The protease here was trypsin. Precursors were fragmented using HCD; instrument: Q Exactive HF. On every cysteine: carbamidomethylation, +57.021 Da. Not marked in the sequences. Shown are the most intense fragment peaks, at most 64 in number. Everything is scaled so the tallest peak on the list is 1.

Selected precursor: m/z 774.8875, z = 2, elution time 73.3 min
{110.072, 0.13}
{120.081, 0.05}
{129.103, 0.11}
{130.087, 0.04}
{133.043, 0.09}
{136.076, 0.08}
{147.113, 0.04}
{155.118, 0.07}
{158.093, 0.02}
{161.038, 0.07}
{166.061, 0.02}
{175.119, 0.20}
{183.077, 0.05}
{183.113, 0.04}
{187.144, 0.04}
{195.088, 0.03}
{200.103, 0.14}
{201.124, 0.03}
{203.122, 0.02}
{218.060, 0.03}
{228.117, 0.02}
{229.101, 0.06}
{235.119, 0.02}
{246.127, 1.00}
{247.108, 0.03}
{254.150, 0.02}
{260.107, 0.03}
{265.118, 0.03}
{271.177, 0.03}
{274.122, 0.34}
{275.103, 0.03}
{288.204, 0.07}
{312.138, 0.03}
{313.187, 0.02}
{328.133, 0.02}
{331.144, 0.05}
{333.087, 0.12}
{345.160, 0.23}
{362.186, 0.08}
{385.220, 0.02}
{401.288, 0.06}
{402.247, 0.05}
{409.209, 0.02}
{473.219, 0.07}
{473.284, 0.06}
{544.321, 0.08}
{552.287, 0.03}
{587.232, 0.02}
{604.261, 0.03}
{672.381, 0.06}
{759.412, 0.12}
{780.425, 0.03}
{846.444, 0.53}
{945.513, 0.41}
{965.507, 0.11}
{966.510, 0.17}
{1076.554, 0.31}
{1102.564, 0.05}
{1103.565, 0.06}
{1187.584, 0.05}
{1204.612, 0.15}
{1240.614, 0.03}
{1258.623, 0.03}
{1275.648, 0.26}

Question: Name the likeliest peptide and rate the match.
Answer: CIAQMVSSQAANIR
Match probability: 0.99

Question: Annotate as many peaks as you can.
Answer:
  133.043 a1
  158.093 y1-NH3
  175.119 y1
  200.103 AQ internal
  246.127 a2
  260.107 QM internal
  271.177 y2-NH3
  274.122 b2
  288.204 y2
  313.187 IAQ internal
  331.144 AQM internal
  345.160 b3
  385.220 y3-NH3
  402.247 y3
  473.219 b4
  473.284 y4
  544.321 y5
  587.232 b5-NH3
  604.261 b5
  672.381 y6
  759.412 y7
  846.444 y8
  945.513 y9
  1076.554 y10
  1187.584 y11-NH3
  1204.612 y11
  1258.623 y12-NH3
  1275.648 y12

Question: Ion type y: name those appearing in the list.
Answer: y1, y2, y3, y4, y5, y6, y7, y8, y9, y10, y11 and y12.

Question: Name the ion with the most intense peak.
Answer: m/z 246.127 = a2; the first 2 residues (CI), charge 1+, minus CO.

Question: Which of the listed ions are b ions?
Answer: b2, b3, b4 and b5.